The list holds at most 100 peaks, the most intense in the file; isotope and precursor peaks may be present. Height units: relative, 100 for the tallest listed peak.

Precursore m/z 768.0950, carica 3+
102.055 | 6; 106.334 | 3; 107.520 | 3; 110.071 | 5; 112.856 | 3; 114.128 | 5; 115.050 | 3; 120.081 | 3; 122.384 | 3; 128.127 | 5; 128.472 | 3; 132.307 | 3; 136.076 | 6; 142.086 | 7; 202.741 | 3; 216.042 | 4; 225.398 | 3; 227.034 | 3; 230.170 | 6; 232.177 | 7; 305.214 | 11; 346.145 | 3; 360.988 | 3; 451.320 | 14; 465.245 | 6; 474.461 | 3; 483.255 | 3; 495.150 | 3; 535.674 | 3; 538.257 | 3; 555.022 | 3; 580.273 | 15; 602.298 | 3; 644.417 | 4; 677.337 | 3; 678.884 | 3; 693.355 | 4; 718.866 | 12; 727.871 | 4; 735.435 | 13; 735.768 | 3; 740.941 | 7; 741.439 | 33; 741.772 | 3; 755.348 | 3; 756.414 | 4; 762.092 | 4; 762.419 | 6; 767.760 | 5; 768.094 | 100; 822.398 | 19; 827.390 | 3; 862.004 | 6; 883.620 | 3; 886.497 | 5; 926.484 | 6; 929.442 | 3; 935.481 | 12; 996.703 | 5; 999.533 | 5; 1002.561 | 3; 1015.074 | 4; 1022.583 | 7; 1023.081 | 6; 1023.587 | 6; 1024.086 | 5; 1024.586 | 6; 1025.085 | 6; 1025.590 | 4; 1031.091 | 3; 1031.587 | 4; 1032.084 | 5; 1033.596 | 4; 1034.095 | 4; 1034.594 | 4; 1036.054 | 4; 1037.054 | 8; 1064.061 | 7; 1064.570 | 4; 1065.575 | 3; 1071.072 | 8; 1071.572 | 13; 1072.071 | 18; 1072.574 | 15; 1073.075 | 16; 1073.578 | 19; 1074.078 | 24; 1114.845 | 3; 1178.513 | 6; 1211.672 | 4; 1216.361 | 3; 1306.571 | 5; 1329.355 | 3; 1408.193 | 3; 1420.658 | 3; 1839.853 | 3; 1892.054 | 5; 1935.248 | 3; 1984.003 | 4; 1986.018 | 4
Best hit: [TMTpro]-C[Carbamidomethyl]DLEIY[Phospho]QLK[TMTpro]K[TMTpro]
Conf.: near certain
Elemental formula: C82[13C]21H172N17[15N]6O30PS; Monoisotopic mass: 2301.2625 Da; Error: +0.3 ppm; Bond coverage: 9 of 9; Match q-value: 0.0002; Protein: Periplakin (PPL, O60437); Position in protein: 1265-1274; Neutral mass: 2301.263 Da; Residues whose order the peaks leave open: none
Interpreted peaks:
imm. E: 102.055
reporter: 128.127
imm. Y: 136.076
imm. Y(ph): 216.042
whole tag: 305.214
y1: 451.320
b1: 465.245
b2: 580.273
b3: 693.355
parent-H3PO4³⁺: 735.435
parent-H3PO4³⁺ 13C: 735.768
y6²⁺: 740.941
parent-H2O³⁺: 762.092
parent³⁺: 768.094
b4: 822.398
y8²⁺: 862.004
y2: 883.620
b9²⁺: 926.484
b5: 935.481
y3: 996.703
b6: 1178.513
b7: 1306.571

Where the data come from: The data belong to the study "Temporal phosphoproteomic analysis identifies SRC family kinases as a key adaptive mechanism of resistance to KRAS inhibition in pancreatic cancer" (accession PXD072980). Sample origin: Homo sapiens. Recorded for this sample: material: pancreatic cancer cells. Digestion of the proteins employed trypsin. These are HCD spectra acquired on Orbitrap Exploris 480.